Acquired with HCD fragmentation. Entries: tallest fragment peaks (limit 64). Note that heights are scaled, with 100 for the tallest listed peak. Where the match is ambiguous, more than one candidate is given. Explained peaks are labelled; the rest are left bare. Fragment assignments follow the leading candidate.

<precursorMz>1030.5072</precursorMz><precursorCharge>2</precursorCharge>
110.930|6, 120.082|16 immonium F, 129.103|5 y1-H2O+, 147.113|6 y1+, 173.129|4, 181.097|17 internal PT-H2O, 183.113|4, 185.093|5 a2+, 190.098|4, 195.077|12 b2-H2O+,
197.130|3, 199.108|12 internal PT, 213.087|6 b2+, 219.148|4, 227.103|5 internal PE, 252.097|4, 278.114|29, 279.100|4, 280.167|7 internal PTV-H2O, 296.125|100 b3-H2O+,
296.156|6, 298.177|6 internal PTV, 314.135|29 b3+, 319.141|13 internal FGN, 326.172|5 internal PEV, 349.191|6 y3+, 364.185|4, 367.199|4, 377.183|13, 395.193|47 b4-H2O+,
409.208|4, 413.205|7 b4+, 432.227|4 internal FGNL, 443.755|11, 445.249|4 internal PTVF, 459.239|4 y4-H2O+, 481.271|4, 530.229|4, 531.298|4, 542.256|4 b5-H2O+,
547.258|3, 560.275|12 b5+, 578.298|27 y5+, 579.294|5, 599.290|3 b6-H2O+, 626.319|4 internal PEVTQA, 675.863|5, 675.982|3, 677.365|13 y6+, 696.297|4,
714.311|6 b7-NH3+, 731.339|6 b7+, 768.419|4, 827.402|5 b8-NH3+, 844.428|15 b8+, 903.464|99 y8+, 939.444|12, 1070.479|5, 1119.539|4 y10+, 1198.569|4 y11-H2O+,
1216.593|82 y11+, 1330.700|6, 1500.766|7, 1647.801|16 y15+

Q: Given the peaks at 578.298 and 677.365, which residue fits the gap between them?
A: The peaks are 99.067 apart, matching valine (V) with residue mass 99.068.

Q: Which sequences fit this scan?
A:
* DPTVFGNLPTDPEVTQAMK - very high

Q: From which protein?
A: Tyrosine aminotransferase (TAT, P17735), residues 80 to 98.

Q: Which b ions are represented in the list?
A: b2, b3, b4, b5, b7 and b8.

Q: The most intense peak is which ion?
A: The m/z 296.125 peak is b3-H2O+, meaning the first 3 residues (DPT), charge 1+ after loss of water.